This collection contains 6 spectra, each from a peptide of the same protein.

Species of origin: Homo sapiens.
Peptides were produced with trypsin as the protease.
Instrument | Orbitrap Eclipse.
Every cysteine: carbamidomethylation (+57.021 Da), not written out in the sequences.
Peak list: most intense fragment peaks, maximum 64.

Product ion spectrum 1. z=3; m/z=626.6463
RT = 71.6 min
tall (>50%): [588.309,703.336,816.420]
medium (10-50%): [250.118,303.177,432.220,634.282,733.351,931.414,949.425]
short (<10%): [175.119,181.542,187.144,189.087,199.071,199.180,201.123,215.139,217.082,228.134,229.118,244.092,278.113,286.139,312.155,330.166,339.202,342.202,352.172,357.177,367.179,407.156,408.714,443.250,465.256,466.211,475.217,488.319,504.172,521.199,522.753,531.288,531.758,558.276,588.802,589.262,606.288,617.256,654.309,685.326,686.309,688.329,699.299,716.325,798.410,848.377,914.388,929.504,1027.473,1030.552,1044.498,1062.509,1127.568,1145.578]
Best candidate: NYENLVDTLLDGVEQR, probability 0.99
Marked peaks: y1 175.119; y2 303.177; y3 432.220; y4 531.288; y5 588.309; y6 703.336; y6++ 352.172; y7 816.420; y7++ 408.714; y8 929.504; y8++ 465.256; y9 1030.552; y10 1145.578; b2 278.113; b3 407.156; b4 521.199; b5 634.282; b6 733.351; b7 848.377; b8 949.425; b9 1062.509; y6-H2O 685.326; y6-NH3 686.309; y7-H2O 798.410; y10-H2O 1127.568; b4-NH3 504.172; b5-NH3 617.256; b6-NH3 716.325; b8-H2O 931.414; b9-H2O 1044.498; a2 250.118; a5 606.288; internal-TL-CO 187.144; internal-DT-CO 189.087; internal-DT-H2O 199.071; internal-LD-CO 201.123; internal-TL 215.139; internal-DT 217.082; internal-NL 228.134; internal-LD 229.118; internal-EN 244.092; internal-LDG 286.139; internal-DTL-H2O 312.155; internal-DTL 330.166; internal-LLD 342.202; internal-ENL 357.177; internal-DTLL 443.250

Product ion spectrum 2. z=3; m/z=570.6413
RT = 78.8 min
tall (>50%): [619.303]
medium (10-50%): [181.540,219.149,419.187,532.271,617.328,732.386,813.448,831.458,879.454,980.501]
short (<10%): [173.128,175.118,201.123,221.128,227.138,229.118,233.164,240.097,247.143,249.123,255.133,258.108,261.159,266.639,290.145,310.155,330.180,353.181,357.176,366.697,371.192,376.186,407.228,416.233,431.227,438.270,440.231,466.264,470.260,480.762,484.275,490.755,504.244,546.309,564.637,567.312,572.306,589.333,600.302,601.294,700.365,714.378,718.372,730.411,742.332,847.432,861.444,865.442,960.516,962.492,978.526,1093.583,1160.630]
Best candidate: FVEQLITFLSLEDR, probability 0.99
Marked peaks: y1 175.118; y2 290.145; y3 419.187; y4 532.271; y4++ 266.639; y5 619.303; y5++ 310.155; y6 732.386; y6++ 366.697; y7 879.454; y7++ 440.231; y8 980.501; y8++ 490.755; y9 1093.583; b2 247.143; b3 376.186; b4 504.244; b5 617.328; b6 730.411; b7 831.458; b8 978.526; y5-H2O 601.294; y6-H2O 714.378; y7-H2O 861.444; y7-H2O++ 431.227; y8-H2O 962.492; b5-NH3 600.302; b7-H2O 813.448; b8-H2O 960.516; b10-H2O 1160.630; a2 219.149; a5 589.333; precursor-H2O+++ 564.637; internal-LS-CO 173.128; internal-LS 201.123; internal-TF-CO 221.128; internal-VE 229.118; internal-FL-CO 233.164; internal-EQ-H2O 240.097; internal-TF 249.123; internal-EQ 258.108; internal-FL 261.159; internal-EQL-H2O 353.181; internal-VEQ 357.176; internal-EQL 371.192; internal-VEQL 470.260; internal-EQLI 484.275

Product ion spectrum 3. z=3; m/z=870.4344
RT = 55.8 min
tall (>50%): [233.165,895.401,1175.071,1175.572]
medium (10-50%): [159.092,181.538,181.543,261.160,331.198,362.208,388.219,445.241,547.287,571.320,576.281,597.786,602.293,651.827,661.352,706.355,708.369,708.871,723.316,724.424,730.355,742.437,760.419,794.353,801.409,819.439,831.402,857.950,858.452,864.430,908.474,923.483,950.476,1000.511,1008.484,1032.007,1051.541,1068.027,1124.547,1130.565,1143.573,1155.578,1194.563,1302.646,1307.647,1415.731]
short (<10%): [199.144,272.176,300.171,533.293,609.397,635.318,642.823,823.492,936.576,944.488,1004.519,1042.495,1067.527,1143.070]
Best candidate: FLTNAYDIGHAVIWITAM(ox)MGGPSK, probability 0.95
Marked peaks: y3 331.198; y4 388.219; y5 445.241; y6 576.281; y7 723.316; y8 794.353; y9 895.401; y10 1008.484; y11 1194.563; y11++ 597.786; y12 1307.647; y18++ 950.476; y19++ 1032.007; y20++ 1067.527; y21++ 1124.547; y22++ 1175.071; b2 261.160; b3 362.208; b5 547.287; b11++ 602.293; b12 1302.646; b12++ 651.827; b13 1415.731; b13++ 708.369; b14++ 801.409; b15++ 857.950; b16++ 908.474; y8-CH4SO 730.355; y9-CH4SO 831.402; y10-CH4SO 944.488; y11-CH4SO 1130.565; y22-CH4SO++ 1143.070; b12-H2O++ 642.823; a2 233.165; precursor-H2O+++ 864.430; internal-IW-CO 272.176; internal-IW 300.171; Imm-W 159.092; b13++ isotope 708.871; b15++ isotope 858.452; y20++ isotope 1068.027; y22-CH4SO++ isotope 1143.573; y22++ isotope 1175.572

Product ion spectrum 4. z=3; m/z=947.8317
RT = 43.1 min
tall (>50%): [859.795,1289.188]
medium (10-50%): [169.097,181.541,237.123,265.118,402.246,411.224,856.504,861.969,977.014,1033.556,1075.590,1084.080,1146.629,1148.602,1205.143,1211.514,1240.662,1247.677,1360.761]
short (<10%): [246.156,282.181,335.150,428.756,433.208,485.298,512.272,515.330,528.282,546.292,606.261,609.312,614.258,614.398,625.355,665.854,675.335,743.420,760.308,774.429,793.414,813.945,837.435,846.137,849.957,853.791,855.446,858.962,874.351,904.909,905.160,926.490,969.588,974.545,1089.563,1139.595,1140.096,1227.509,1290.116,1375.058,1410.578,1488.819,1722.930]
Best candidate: TYPALETLTEPHQLTATLSCVIGVAR, probability 0.99
Marked peaks: y2 246.156; y4 402.246; y5 515.330; y6 614.398; y7 774.429; y9 974.545; y10 1075.590; y11 1146.629; y12 1247.677; y13 1360.761; y14 1488.819; y16 1722.930; y16++ 861.969; y17++ 926.490; y18++ 977.014; y19++ 1033.556; y20++ 1084.080; y21++ 1148.602; y22++ 1205.143; y23++ 1240.662; y24++ 1289.188; y24+++ 859.795; b2 265.118; b4 433.208; b5 546.292; b6 675.335; y21-H2O++ 1139.595; y21-NH3++ 1140.096; b5-H2O 528.282; a2 237.123; internal-PA 169.097; internal-PAL 282.181; internal-PALE 411.224; internal-PALET 512.272; internal-PALETL 625.355

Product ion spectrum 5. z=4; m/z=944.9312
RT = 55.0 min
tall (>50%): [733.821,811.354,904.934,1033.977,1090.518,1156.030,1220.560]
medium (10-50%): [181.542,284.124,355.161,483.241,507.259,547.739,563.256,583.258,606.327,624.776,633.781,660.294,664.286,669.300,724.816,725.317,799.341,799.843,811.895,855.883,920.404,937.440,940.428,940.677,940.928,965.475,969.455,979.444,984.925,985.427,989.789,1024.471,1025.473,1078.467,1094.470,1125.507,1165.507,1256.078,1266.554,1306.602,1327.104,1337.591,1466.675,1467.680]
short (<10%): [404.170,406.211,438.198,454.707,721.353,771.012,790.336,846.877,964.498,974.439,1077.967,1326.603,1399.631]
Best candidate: SCRPYFPADATAEMLEEWRPLMCPFDVTMQK, probability 0.99
Marked peaks: y3 406.211; y4 507.259; y5 606.327; y6 721.353; y8 965.475; y8++ 483.241; y9 1125.507; y9++ 563.256; y12 1466.675; y13++ 811.895; y14++ 904.934; y15++ 969.455; y16++ 1033.977; y17++ 1090.518; y19++ 1220.560; y20++ 1256.078; y21++ 1306.602; y23++ 1399.631; b3 404.170; b5 664.286; b6 811.354; b7++ 454.707; b8 979.444; b9 1094.470; b9++ 547.739; b10 1165.507; b10++ 583.258; b11 1266.554; b11++ 633.781; b12 1337.591; b12++ 669.300; b13++ 733.821; b14++ 799.341; b15++ 855.883; b16++ 920.404; b17++ 984.925; b18++ 1077.967; b19+++ 771.012; b22++ 1326.603; b11-H2O++ 624.776; b12-H2O++ 660.294; b13-H2O++ 724.816; b14-H2O++ 790.336; b15-H2O++ 846.877; precursor-H2O++++ 940.428; precursor-NH3++++ 940.677; internal-PAD 284.124; internal-PADA 355.161; b13-H2O++ isotope 725.317; b14++ isotope 799.843; precursor-NH3++++ isotope 940.928; b17++ isotope 985.427; b18++ isotope 1078.467; b22++ isotope 1327.104; y12 isotope 1467.680

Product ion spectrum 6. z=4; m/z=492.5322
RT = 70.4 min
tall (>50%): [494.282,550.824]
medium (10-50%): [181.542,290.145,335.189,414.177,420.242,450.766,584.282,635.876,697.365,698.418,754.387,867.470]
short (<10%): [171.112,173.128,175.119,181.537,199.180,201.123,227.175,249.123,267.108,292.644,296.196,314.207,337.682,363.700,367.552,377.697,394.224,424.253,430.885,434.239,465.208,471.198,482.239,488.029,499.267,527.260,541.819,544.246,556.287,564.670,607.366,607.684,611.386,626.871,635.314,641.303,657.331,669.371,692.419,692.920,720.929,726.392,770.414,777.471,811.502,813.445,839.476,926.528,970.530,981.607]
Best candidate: FEHIGIGLLSLLLRDDR, probability 0.99
Marked peaks: y1 175.119; y2 290.145; y5++ 337.682; y6++ 394.224; y7++ 450.766; y8++ 494.282; y9++ 550.824; y9+++ 367.552; y10++ 607.366; y11++ 635.876; y11+++ 424.253; y12++ 692.419; y13++ 720.929; y14++ 777.471; b3 414.177; b4 527.260; b5 584.282; b5++ 292.644; b6 697.365; b7 754.387; b7++ 377.697; b8 867.470; b8++ 434.239; y4-NH3 544.246; y5-NH3 657.331; y6-NH3 770.414; y8-NH3 970.530; y9-H2O++ 541.819; y11-H2O++ 626.871; a2 249.123; a4 499.267; a5 556.287; a6 669.371; a7 726.392; a8 839.476; precursor-H2O++++ 488.029; internal-IG 171.112; internal-LS-CO 173.128; internal-LL-CO 199.180; internal-LS 201.123; internal-LL 227.175; internal-EH 267.108; internal-LLS-H2O 296.196; internal-LLS 314.207; y12++ isotope 692.920

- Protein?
  Proteasome activator complex subunit 4 (PSME4, Q14997).